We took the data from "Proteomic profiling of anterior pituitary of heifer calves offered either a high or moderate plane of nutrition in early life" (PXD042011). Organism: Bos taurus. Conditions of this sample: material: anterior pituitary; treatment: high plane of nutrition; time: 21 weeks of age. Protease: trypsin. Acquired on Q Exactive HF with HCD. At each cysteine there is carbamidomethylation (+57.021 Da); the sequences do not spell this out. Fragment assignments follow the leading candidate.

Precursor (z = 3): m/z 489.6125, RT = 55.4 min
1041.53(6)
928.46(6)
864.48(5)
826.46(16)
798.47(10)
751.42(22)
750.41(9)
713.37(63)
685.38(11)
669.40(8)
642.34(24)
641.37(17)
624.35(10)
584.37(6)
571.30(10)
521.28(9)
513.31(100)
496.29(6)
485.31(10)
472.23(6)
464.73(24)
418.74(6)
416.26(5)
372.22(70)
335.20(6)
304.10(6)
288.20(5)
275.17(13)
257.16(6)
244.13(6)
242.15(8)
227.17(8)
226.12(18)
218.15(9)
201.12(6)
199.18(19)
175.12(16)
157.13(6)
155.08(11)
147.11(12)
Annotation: 175.12 [y1 +R] | 288.20 [y2 +L] | 416.26 [y3 +Q] | 513.31 [y4 +P] | 257.16 [y4++] | 641.37 [y5 +Q] | 472.23 [b3 +RWE] | 571.30 [b4 +V] | 642.34 [b5 +A] | 713.37 [b6 +A] | 826.46 [b7 +L] | 496.29 [y4-NH3] | 624.35 [y5-NH3] | 685.38 [a6] | 226.12 [internal QP] | 242.15 [internal LQ]
Possible sequences:
1. RWEVAALQPQLR (firm, 99%)
Calculated mass: 1465.8154 Da
Precursor error: +0.2 ppm
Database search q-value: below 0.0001
Observed mass: 1465.816 Da